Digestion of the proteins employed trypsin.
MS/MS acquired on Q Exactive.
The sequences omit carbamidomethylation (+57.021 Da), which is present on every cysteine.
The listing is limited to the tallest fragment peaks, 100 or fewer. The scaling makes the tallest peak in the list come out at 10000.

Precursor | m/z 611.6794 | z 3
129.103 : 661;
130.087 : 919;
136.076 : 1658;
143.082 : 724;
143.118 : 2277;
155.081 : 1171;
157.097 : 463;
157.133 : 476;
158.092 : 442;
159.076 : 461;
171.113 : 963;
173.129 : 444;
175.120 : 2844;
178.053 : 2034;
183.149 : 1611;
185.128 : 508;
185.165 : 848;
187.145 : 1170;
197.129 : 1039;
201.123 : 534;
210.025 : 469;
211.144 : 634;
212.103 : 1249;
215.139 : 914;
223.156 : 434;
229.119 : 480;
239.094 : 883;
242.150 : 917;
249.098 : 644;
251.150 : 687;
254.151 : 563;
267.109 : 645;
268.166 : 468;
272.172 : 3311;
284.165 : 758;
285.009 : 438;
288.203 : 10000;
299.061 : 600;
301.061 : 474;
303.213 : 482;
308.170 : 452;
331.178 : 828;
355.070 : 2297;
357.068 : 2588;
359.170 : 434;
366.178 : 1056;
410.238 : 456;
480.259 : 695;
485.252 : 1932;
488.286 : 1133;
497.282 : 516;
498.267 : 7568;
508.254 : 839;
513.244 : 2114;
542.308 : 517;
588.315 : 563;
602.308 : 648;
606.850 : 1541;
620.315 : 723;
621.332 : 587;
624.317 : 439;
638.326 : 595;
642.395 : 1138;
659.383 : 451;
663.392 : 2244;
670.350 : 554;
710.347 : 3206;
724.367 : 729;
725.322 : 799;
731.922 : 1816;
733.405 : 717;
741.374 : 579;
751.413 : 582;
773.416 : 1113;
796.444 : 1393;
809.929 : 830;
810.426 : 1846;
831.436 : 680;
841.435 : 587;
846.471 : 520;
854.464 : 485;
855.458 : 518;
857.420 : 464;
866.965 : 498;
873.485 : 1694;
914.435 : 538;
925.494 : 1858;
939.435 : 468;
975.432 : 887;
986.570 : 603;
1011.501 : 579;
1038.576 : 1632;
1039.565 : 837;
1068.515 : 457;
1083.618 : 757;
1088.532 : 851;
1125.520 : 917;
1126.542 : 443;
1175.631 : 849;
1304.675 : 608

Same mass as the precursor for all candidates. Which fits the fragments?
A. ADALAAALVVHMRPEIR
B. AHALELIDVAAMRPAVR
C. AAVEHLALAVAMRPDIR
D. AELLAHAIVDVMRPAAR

C.

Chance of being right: 0.99
Explained peaks: 288.203 (y2), 175.120 (y1), 663.392 (y12++), 731.922 (y13++), 606.850 (y11++), 796.444 (y14++), 488.286 (b10++), 773.416 (b15++), 366.178 (internal VEH), 242.150 (b3), 508.254 (b5), 143.082 (b2), 480.259 (a5), 841.435 (y7-NH3), 621.332 (b6), 158.092 (y1-NH3)
Probable co-eluting peptide: GHLAGTTIPLGSSPVTIGR (3+), giving 308.170 (b3), 638.326 (b7), 642.395 (y6), 751.413 (b8), 873.485 (y9), 986.570 (y10), 1083.618 (y11)